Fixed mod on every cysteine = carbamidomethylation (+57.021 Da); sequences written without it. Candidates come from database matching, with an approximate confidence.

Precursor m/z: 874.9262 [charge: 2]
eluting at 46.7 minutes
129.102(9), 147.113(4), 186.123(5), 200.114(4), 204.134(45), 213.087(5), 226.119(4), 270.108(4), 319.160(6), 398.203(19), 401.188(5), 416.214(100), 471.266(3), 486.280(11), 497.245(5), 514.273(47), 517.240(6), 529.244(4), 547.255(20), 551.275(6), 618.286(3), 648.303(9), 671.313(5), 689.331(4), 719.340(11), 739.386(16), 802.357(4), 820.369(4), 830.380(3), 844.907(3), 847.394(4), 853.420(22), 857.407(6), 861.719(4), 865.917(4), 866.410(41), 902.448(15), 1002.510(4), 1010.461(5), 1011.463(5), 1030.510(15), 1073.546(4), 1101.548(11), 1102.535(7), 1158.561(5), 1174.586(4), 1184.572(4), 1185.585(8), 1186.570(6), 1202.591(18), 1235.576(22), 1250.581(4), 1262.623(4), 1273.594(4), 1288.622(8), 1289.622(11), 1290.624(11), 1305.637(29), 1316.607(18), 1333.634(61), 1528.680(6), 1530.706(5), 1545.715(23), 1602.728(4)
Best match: (carb)-RNSLPQYQATMPDGK
Reliability: near certain
Theoretical neutral mass: 1747.8312 Da; Error: +3.8 ppm; Explained intensity: 83%; Species: Homo sapiens; Precursor neutral mass: 1747.838 Da
Explained peaks:
129.102(9) (y1-H2O+), 147.113(4) (y1+), 186.123(5) (y2-H2O+), 200.114(4) (b1+), 204.134(45) (y2+), 213.087(5) (internal PD), 226.119(4) (internal PQ), 270.108(4) (internal PDG), 319.160(6) (y3+), 398.203(19) (y4-H2O+), 401.188(5) (b3+), 416.214(100) (y4+), 471.266(3) (?), 486.280(11) (a4+), 497.245(5) (b4-NH3+), 514.273(47) (b4+), 517.240(6) (internal PQYQ), 529.244(4) (y5-H2O+), 547.255(20) (y5+), 551.275(6) (b9++), 618.286(3) (y11++), 648.303(9) (y6+), 671.313(5) (?), 689.331(4) (?), 719.340(11) (y7+), 739.386(16) (b6+), 802.357(4) (?), 820.369(4) (?), 830.380(3) (?), 844.907(3) (?), 847.394(4) (y8+), 853.420(22) (?), 857.407(6) (?), 861.719(4) (?), 865.917(4) (prec-H2O++), 866.410(41) (prec-NH3++), 902.448(15) (b7+), 1002.510(4) (a8+), 1010.461(5) (y9+), 1011.463(5) (y9+ 13C), 1030.510(15) (b8+), 1073.546(4) (a9+), 1101.548(11) (b9+), 1102.535(7) (?), 1158.561(5) (?), 1174.586(4) (?), 1184.572(4) (b10-H2O+), 1185.585(8) (?), 1186.570(6) (?), 1202.591(18) (b10+), 1235.576(22) (y11+), 1250.581(4) (?), 1262.623(4) (?), 1273.594(4) (?), 1288.622(8) (?), 1289.622(11) (?), 1290.624(11) (?), 1305.637(29) (a11+), 1316.607(18) (b11-NH3+), 1333.634(61) (b11+), 1528.680(6) (b13-NH3+), 1530.706(5) (?), 1545.715(23) (b13+), 1602.728(4) (b14+)

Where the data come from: Material from Homo sapiens was analysed. Experimental condition: strain: U2OS; treatment: untreated; time: 0 h; extract: His10-SUMO-2 conjugate purification (denaturing). The peptides result from digestion with trypsin. The technique used to fragment the peptides was HCD.